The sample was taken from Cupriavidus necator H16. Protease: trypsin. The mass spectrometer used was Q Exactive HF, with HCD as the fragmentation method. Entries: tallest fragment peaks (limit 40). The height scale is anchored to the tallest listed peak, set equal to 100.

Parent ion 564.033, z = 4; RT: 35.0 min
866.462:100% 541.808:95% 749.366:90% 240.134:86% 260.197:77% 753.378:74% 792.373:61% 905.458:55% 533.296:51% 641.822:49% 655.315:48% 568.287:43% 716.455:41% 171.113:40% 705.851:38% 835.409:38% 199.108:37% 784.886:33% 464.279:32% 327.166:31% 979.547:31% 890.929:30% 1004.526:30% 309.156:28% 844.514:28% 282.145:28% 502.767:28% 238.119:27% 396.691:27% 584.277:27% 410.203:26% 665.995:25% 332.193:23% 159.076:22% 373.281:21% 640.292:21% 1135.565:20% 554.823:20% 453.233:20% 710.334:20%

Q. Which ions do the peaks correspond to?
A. 332.193 -> y3 +NAK; 584.277 -> y5 +HD; 655.315 -> y6 +A; 792.373 -> y7 +H; 396.691 -> y7++; 905.458 -> y8 +L; 453.233 -> y8++; 1004.526 -> y9 +V; 502.767 -> y9++; 1135.565 -> y10 +M; 568.287 -> y10++; 641.822 -> y11++ +F; 705.851 -> y13++ +GA; 749.366 -> y14++ +S; 784.886 -> y15++ +A; 665.995 -> y19+++; 159.076 -> b2 +GT; 890.929 -> y17-NH3++; 240.134 -> b3-H2O; 171.113 -> int. PT-CO; 199.108 -> int. PT; 309.156 -> int. PTQ-H2O; 327.166 -> int. PTQ

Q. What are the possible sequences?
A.
1) GTVPTQTASGAFMVLHAHDNAK [confident, 99%]

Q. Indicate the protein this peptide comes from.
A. Copper chaperone PCu(A)C (H16_A0204, Q0KF65), residues 38 to 59.

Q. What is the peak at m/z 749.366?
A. That peak, m/z 749.366, is y14++: the last 14 residues (SGAFMVLHAHDNAK), charge 2+.

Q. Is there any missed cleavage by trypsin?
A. No.

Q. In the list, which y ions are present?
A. y3, y5, y6, y7, y8, y9, y10, y11, y13, y14, y15 and y19.